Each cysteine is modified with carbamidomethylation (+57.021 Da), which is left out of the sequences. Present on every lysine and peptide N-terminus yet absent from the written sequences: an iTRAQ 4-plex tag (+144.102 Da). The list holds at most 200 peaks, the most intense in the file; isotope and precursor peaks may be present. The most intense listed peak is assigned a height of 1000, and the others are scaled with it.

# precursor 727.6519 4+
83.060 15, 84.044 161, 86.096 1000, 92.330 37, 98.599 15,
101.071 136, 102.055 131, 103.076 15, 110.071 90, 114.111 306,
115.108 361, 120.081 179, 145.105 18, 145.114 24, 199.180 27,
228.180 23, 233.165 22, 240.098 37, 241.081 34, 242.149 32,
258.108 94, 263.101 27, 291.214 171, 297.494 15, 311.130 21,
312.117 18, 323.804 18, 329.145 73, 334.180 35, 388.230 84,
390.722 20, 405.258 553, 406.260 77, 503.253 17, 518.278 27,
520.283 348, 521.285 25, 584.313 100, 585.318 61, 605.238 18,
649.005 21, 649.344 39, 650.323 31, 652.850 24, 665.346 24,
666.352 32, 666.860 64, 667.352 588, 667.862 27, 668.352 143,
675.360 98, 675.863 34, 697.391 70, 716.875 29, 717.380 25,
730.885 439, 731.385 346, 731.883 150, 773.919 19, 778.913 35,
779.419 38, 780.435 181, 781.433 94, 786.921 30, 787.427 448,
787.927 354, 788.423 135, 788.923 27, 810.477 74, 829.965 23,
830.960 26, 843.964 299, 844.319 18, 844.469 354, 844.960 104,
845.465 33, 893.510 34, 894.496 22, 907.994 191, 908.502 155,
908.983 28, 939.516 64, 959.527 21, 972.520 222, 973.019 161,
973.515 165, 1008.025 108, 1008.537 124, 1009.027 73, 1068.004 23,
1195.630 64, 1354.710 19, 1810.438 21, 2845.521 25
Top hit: PNLDLLEQQHQLIQEALIFDNK
Chance of being right: 99%
Mods: only the fixed ones; Molecular formula: C125[13C]6H211N33[15N]2O39; Calculated mass: 2906.5745 Da; Precursor mass error: +1.4 ppm; Cleavages seen: 17 of 21; Precursor neutral mass: 2906.578 Da
Assignments: {"84.044": "Imm-E-H2O", "86.096": "Imm-L/I", "101.071": "Imm-Q", "102.055": "Imm-E", "110.071": "Imm-H", "114.111": "reporter ion", "115.108": "reporter ion", "120.081": "Imm-F", "240.098": "int EQ-H2O", "242.149": "int QL", "258.108": "int EQ", "263.101": "int FD", "291.214": "y1", "329.145": "int QEA", "334.180": "y4++", "388.230": "y2-NH3", "390.722": "y5++", "405.258": "y2", "406.260": "y2 M+1", "503.253": "y3-NH3", "520.283": "y3", "521.285": "y3 M+1", "584.313": "b4", "585.318": "b4 M+1", "649.344": "y4-H2O", "650.323": "y4-NH3", "666.860": "b10++", "667.352": "y4", "668.352": "y4 M+1", "697.391": "b5", "730.885": "b11++", "731.385": "b11++ M+1", "731.883": "b11++ M+2", "778.913": "b12-NH3++", "779.419": "b12-NH3++ M+1", "780.435": "y5", "781.433": "y5 M+1", "787.427": "b12++", "787.927": "b12++ M+1", "788.423": "b12++ M+2", "788.923": "b12++ M+3", "810.477": "b6", "843.964": "b13++", "844.469": "b13++ M+1", "893.510": "y6", "907.994": "b14++", "908.502": "b14++ M+1", "939.516": "b7", "972.520": "b15++", "973.019": "b15++ M+1", "973.515": "b15++ M+2", "1008.025": "b16++", "1195.630": "b9"}

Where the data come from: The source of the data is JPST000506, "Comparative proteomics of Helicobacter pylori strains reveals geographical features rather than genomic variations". Recorded for this sample: organism: Helicobacter pylori. Digestion of the proteins employed trypsin.